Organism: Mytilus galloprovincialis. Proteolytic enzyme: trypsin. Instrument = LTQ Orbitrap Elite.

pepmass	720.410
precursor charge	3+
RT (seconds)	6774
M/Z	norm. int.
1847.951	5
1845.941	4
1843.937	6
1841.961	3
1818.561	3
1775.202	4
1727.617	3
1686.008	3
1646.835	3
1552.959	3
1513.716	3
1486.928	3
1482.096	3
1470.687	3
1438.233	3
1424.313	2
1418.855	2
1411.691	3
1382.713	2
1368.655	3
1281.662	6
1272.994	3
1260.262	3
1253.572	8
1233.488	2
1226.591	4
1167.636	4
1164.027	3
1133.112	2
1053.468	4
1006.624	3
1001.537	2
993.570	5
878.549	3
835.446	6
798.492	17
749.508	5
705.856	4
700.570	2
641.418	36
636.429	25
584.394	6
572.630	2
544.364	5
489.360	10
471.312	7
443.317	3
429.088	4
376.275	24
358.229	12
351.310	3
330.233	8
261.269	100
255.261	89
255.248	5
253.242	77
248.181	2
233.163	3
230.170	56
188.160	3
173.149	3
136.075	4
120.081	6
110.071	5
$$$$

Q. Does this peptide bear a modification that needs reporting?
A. Yes, the following: a TMT 6/10/11-plex tag on the N-terminus, a TMT 6/10/11-plex tag on K3, carbamidomethylation on C5 and a TMT 6/10/11-plex tag on K11.

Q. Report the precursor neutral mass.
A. 2158.208 Da, found by subtracting 1.00728 from the m/z and multiplying the difference by 3.

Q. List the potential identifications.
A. (tmt)-QYK(tmt)DC(cam)QEIFIK(tmt)
Probability: 0.99

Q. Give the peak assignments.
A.
| m/z | ion |
|---|---|
| 376.275 | y1 |
| 489.360 | y2 |
| 636.429 | y3 |
| 749.508 | y4 |
| 1006.624 | y6 |
| 358.229 | b1 |
| 878.549 | b3 |
| 993.570 | b4 |
| 1281.662 | b6 |
| 705.856 | b7²⁺ |
| 330.233 | a1 |
| 120.081 | immonium F |
| 136.075 | immonium Y |
| 230.170 | intact tag |

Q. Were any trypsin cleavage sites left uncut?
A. 1 skipped, after K3.